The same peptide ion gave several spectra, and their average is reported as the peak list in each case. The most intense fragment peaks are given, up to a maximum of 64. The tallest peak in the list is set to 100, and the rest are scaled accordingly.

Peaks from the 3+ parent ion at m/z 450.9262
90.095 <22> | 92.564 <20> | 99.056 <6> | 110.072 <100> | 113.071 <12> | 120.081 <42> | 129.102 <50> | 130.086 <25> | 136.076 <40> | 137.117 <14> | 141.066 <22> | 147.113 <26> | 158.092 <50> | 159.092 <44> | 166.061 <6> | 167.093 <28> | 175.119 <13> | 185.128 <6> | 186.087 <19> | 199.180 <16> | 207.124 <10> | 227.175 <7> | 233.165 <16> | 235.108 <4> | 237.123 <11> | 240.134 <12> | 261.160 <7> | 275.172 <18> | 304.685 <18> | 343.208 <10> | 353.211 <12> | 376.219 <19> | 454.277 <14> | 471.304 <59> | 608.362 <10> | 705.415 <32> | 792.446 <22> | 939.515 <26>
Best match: NAIIFSPHPRAK
Confidence: 99%
Elemental formula: C62H99N19O15
Monoisotopic mass: 1349.7568 Da
Bond coverage: 7 of 11
Organism: Escherichia coli
What each peak is: {"110.072": "immonium H", "120.081": "immonium F", "129.102": "y1-H2O", "130.086": "y1-NH3", "147.113": "y1", "158.092": "a2", "185.128": "int(AI)", "186.087": "b2", "199.180": "int(II-CO)", "227.175": "int(II)", "233.165": "int(IF-CO)", "235.108": "int(FS)", "261.160": "int(IF)", "304.685": "y5^2", "353.211": "y6^2", "454.277": "y4-NH3", "471.304": "y4", "608.362": "y5", "705.415": "y6", "792.446": "y7", "939.515": "y8"}

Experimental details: Sample origin: Escherichia coli. The spectra were recorded with HCD fragmentation.